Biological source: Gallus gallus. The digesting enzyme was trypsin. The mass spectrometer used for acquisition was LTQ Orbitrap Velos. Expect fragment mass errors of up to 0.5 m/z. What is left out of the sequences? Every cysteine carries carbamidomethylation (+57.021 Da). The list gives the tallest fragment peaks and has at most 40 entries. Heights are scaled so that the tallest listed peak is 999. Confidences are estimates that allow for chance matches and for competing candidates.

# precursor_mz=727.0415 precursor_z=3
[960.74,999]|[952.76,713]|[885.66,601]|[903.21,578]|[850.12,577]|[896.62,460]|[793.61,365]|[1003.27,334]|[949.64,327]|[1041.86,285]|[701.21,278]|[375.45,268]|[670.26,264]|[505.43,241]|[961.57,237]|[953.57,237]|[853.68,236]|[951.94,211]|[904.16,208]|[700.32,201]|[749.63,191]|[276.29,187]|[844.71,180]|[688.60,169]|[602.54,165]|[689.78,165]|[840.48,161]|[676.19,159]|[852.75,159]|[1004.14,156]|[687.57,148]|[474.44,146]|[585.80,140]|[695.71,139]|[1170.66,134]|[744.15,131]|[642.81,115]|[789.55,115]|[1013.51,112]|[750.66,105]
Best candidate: ALGTAAKEDALELM(+15.99)M(+15.99)QVVTR (prob. 0.90)
Chemical formula: C91H159N25O32S2 | Precursor error: +0.1 ppm | Precursor neutral mass: 2178.103 Da | Residues whose order the peaks leave open: A1-L11
Peaks accounted for:
y2 276.29
y3 375.45
y4 474.44
y8++ 505.43
y5 602.54
b13++ 642.81
y6 749.63
y6 isotope 750.66
b15++ 789.55
b16-H2O++ 844.71
b16++ 853.68
y7 896.62
b17++ 903.21
b18++ 952.76
y17-H2O++ 960.74
b19++ 1003.27
b11 1041.86
b12 1170.66